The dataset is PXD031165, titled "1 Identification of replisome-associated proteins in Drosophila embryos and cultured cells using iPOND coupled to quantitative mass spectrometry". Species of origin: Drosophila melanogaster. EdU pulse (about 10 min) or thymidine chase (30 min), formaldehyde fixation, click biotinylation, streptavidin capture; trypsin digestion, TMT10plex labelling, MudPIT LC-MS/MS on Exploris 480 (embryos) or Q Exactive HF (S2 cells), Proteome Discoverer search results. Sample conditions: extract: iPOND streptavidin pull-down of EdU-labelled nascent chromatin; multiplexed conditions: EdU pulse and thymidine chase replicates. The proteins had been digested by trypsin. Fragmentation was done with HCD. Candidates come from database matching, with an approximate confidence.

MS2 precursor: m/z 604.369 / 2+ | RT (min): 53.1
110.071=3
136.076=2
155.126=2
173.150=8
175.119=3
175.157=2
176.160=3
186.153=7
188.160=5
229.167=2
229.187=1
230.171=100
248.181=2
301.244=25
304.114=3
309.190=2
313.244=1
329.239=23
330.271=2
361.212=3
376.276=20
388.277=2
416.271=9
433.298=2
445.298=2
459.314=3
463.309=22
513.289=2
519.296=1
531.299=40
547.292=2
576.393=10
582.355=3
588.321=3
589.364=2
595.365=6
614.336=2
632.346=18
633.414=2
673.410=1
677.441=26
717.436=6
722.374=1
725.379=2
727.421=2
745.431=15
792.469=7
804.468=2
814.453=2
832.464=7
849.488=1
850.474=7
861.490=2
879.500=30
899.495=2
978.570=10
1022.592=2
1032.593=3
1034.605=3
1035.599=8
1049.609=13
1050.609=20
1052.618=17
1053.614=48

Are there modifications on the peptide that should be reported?
Yes. Modification entry: a TMT 6/10/11-plex tag on the N-terminus and a TMT 6/10/11-plex tag on K7.

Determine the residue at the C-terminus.
Residue: lysine (K).

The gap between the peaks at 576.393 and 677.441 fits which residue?
Gap of 101.048 observed, consistent with residue mass 101.048 for threonine (T).

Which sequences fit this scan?
(+229.16)-VSDTLSK(+229.16)
ID confidence: high, 99%

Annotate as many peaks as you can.
230.171,cleaved tag
301.244,a1
304.114,internal SDT
329.239,b1
376.276,y1
388.277,a2
416.271,b2
445.298,y2-H2O
463.309,y2
513.289,b3-H2O
531.299,b3
576.393,y3
595.365,p-H2O++
614.336,b4-H2O
632.346,b4
677.441,y4
717.436,a5
727.421,b5-H2O
745.431,b5
792.469,y5
804.468,a6
814.453,b6-H2O
832.464,b6
861.490,y6-H2O
879.500,y6

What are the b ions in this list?
b1, b2, b3, b4, b5 and b6.

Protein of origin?
GH26392p (Dmel\CG32278, Q9VZU0), residues 102 to 108.

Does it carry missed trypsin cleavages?
Count: 0.

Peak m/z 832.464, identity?
Peak at m/z 832.464, assigned b6: the first 6 residues (VSDTLS), charge 1+.